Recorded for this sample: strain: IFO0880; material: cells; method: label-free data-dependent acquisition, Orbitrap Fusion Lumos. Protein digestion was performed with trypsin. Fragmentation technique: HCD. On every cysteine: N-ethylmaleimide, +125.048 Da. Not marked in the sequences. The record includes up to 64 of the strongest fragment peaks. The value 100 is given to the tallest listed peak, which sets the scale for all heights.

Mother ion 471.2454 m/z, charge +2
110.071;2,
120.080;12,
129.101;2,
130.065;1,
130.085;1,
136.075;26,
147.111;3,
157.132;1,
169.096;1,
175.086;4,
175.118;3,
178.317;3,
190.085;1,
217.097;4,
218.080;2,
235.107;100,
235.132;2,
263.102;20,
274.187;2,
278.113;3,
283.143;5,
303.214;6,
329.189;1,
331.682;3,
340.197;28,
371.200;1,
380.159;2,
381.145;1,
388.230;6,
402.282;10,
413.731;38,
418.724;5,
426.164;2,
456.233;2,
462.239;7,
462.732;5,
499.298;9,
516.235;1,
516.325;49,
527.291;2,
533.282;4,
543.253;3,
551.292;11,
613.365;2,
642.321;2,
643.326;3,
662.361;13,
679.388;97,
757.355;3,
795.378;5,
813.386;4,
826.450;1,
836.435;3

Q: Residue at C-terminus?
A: K, lysine.

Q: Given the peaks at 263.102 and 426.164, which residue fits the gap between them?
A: The separation is 163.062, consistent with tyrosine (Y) at residue mass 163.063.

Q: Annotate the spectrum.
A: 235.107 [a2], 679.388 [y5], 516.325 [y4], 413.731 [y6^2+], 340.197 [y5^2+], 136.075 [Imm-Y], 263.102 [b2], 662.361 [y5-NH3], 120.080 [Imm-F], 402.282 [y3], 499.298 [y4-NH3], 462.239 [p-H2O^2+], 303.214 [y2], 462.732 [p-NH3^2+], 795.378 [b6], 533.282 [int(YNVR)], 278.113 [int(YN)], 147.111 [y1], 331.682 [y5-NH3^2+], 426.164 [b3], 129.101 [y1-H2O], 130.085 [y1-NH3], 826.450 [y6]

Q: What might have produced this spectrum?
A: DFYNVRK [confident]

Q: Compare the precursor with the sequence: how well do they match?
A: The mass error is -0.4 ppm, as the calculated m/z is 471.2456.

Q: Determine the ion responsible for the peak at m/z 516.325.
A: m/z 516.325: y4, the last 4 residues (NVRK), charge 1+.

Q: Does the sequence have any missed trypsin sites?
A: The enzyme failed to cut after R6, giving a count of 1.